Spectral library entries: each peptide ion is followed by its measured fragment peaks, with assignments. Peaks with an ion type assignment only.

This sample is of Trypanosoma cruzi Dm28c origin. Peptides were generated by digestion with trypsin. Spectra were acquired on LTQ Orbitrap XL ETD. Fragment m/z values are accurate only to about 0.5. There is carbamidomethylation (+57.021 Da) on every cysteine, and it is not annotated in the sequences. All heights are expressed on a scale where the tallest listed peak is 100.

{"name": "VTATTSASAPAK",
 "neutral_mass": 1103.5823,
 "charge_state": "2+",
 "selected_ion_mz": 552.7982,
 "peak_mz": [173.08, 183.06, 201.15, 254.10, 315.21, 373.28, 386.23, 446.25, 456.29, 473.29, 474.46, 503.37, 561.39, 614.39, 631.36, 719.46, 732.40, 733.41, 772.36, 833.46, 834.60, 886.44, 904.51, 905.50, 1005.56],
 "h": [11, 8, 35, 18, 46, 17, 42, 6, 16, 30, 11, 16, 13, 8, 75, 8, 74, 16, 11, 49, 9, 14, 100, 23, 7],
 "ann": ["a2", "b2-H2O", "b2", "b3-H2O", "y3", "b4", "y4", "a5", "b5-H2O or y5-NH3", "y5", "y5 isotope", "y11++", "b6", "b7-H2O or y7-NH3", "y7", "b8", "y8", "y8 isotope", "b9-H2O", "y9", "y9 isotope", "y10-H2O", "y10", "y10 isotope", "y11"]}
Estimated confidence: firm

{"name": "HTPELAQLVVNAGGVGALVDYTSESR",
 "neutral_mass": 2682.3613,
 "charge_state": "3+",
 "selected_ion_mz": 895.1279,
 "peak_mz": [478.22, 495.37, 579.28, 694.52, 741.53, 742.37, 743.27, 744.11, 777.39, 798.53, 808.16, 857.34, 858.40, 864.58, 956.38, 957.41, 971.84, 989.47, 1053.31, 1069.54, 1103.68, 1147.43, 1197.47, 1198.56, 1211.64, 1255.37],
 "h": [29, 15, 18, 43, 15, 39, 22, 45, 38, 19, 42, 90, 25, 100, 76, 37, 34, 16, 57, 40, 85, 32, 53, 39, 44, 26],
 "ann": ["y4", "b9++", "y5", "b14++", "y15++", "y6", "y6 isotope", "b15++", "b7", "y16++", "b17++", "y7", "y7 isotope", "b18++", "y8", "y8 isotope", "b20++", "b9", "b21++ or y21++", "y9", "b22++", "b23++", "y11", "y11 isotope", "b24++", "b25++"]}
Estimated confidence: firm

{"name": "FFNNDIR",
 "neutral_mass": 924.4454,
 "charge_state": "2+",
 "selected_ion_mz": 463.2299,
 "peak_mz": [175.06, 267.09, 288.17, 295.06, 403.19, 404.20, 517.24, 518.22, 610.25, 614.24, 615.30, 620.30, 631.30, 632.28, 638.21, 639.22, 751.43, 761.35, 778.31, 779.39],
 "h": [3, 46, 46, 20, 6, 2, 12, 3, 2, 5, 2, 3, 100, 24, 31, 8, 3, 2, 8, 3],
 "ann": ["y1", "a2", "y2", "b2", "y3", "y3 isotope", "y4", "y4 isotope", "a5", "y5-NH3", "y5-NH3 isotope", "b5-H2O", "y5", "y5 isotope", "b5", "b5 isotope", "b6", "y6-NH3", "y6", "y6 isotope"]}
Estimated confidence: firm